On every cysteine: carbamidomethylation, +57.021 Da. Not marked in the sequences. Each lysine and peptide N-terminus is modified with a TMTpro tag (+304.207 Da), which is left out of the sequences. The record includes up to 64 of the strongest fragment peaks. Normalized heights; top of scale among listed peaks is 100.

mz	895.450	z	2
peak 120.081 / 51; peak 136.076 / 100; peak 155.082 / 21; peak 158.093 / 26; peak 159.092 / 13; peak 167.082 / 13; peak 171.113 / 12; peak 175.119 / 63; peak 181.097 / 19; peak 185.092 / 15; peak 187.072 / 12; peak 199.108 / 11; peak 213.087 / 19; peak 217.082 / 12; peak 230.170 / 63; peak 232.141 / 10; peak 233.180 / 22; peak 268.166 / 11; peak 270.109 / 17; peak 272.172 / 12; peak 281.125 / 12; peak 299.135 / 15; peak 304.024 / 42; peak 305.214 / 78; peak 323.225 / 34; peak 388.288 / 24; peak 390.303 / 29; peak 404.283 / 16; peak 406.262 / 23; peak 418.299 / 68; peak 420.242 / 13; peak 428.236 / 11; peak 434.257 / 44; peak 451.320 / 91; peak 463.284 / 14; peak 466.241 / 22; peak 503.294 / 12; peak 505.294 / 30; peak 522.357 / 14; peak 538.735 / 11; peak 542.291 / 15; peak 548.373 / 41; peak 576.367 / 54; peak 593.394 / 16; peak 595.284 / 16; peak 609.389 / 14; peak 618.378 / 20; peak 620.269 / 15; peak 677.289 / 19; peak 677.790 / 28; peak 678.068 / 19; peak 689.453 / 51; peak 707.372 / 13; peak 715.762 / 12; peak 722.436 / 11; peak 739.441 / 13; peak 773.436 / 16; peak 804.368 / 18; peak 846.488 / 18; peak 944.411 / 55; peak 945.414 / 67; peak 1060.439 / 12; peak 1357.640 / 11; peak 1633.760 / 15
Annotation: 175.12 (y1+ +R); 232.14 (y2+ +G); 466.24 (y4+ +FS); 595.28 (y5+ +E); 944.41 (y8+ +YGE); 434.26 (b1+ +E); 505.29 (b2+ +A); 618.38 (b3+ +L); 846.49 (b5+ +ID); 158.09 (y1-NH3+); 406.26 (a1+); 120.08 (imm. F); 136.08 (imm. Y); 305.21 (cleaved tag)
What it could be: {"EALIDYGEEFSGR": 0.99}
Formula: C73[13C]7H121N17[15N]2O27
Theoretical neutral mass: 1788.8855 Da
Explained intensity: 33%
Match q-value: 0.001

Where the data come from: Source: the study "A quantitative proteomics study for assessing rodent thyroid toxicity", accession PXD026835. Biological source: Rattus norvegicus. Conditions of this sample: strain: Wistar (RjHan:WI), male; material: liver; fraction: 2. Proteins were digested with trypsin. For these measurements the instrument was Q Exactive HF and fragmentation was done by HCD.